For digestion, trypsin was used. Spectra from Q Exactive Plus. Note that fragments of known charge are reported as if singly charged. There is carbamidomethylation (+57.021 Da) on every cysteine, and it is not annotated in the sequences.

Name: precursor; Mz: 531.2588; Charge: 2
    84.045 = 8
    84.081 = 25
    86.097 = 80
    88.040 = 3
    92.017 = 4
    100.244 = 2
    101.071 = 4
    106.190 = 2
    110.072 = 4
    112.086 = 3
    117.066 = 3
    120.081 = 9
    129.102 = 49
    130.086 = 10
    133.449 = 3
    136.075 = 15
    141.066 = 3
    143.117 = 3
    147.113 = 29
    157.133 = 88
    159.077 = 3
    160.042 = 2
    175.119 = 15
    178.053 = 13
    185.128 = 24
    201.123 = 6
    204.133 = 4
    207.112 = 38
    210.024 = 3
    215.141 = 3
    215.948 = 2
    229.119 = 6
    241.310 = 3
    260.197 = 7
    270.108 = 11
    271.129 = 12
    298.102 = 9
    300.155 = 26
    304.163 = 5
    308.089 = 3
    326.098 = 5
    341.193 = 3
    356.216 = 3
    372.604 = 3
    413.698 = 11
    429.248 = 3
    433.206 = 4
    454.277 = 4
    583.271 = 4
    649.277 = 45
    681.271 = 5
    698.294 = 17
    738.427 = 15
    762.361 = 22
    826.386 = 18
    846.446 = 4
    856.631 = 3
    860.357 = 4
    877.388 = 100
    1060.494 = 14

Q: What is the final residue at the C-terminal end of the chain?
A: Residue: arginine (R).

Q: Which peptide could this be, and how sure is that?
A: AIDLSEEER
Confidence: 0.99

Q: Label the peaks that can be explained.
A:
  84.045 imm(E-H2O)
  86.097 imm(L/I)
  88.040 imm(D)
  112.086 imm(R-NH3)
  157.133 a2
  175.119 y1
  185.128 b2
  201.123 LS internal
  229.119 ID internal
  300.155 b3
  304.163 y2
  433.206 y3
  649.277 y5
  762.361 y6
  860.357 y7-NH3
  877.388 y7

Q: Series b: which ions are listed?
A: b2 and b3.